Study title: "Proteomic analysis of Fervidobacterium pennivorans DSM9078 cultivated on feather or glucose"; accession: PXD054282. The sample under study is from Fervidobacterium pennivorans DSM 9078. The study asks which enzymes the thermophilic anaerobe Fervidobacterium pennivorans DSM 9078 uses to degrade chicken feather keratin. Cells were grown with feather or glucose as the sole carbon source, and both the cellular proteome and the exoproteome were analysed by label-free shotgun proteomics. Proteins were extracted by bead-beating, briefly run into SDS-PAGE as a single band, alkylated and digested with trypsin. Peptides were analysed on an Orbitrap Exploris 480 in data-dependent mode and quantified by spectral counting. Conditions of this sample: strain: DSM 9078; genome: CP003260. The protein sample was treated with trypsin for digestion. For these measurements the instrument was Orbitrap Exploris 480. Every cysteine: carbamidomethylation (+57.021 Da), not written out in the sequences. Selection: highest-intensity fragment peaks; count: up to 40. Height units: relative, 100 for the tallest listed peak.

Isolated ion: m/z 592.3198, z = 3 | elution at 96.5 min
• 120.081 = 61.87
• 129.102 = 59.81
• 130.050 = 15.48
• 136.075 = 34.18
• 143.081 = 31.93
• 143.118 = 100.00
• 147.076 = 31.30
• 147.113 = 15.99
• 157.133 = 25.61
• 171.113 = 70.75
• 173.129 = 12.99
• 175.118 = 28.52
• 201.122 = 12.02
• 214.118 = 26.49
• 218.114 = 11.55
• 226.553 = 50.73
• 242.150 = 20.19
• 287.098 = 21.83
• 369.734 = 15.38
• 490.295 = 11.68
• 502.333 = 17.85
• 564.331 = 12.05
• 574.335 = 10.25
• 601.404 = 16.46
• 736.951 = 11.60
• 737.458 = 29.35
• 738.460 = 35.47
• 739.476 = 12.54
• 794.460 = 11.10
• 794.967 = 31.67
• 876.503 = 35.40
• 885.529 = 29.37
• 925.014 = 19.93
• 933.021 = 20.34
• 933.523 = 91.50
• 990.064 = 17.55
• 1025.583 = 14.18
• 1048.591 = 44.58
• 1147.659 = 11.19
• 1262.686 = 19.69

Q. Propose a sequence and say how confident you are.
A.
1. IGNDLDVYFHVLLTR, probability 0.99

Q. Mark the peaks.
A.
* 175.118 = y1
* 502.333 = y4
* 601.404 = y5
* 738.460 = y6
* 369.734 = y6++
* 885.529 = y7
* 1048.591 = y8
* 1147.659 = y9
* 574.335 = y9++
* 1262.686 = y10
* 171.113 = b2
* 143.118 = a2
* 287.098 = int. GND
* 120.081 = imm(F)
* 136.075 = imm(Y)

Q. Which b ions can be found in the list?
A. b2.

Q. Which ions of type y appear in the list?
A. y1, y4, y5, y6, y7, y8, y9 and y10.